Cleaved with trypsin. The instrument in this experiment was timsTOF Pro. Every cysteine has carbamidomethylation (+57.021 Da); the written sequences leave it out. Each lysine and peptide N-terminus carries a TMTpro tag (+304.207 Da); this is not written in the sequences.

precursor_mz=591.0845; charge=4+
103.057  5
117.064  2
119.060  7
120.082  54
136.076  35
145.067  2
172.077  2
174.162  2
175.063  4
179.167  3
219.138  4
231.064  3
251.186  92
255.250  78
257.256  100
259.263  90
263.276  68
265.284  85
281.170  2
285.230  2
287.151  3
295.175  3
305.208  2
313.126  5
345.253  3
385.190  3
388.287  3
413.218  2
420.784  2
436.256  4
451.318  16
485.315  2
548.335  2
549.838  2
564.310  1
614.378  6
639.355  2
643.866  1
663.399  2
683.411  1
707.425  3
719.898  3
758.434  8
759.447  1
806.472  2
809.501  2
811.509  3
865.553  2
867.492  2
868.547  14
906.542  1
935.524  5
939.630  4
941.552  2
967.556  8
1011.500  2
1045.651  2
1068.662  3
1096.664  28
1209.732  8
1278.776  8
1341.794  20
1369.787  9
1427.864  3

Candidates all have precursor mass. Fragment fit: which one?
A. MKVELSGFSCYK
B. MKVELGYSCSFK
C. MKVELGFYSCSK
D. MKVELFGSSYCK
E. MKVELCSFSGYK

Result: E, MKVELCSFSGYK. Matching the b and y ions to the spectrum gives 6 for A, 5 for B, 6 for C, 6 for D and 8 for E.

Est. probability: 99%
Marked peaks:
| m/z | ion |
|---|---|
| 451.318 | y1 |
| 614.378 | y2 |
| 758.434 | y4 |
| 436.256 | b1 |
| 868.547 | b2 |
| 1096.664 | b4 |
| 1209.732 | b5 |
| 1369.787 | b6 |
| 719.898 | b7-H2O²⁺ |
| 939.630 | a3 |
| 1068.662 | a4 |
| 120.082 | immonium F |
| 136.076 | immonium Y |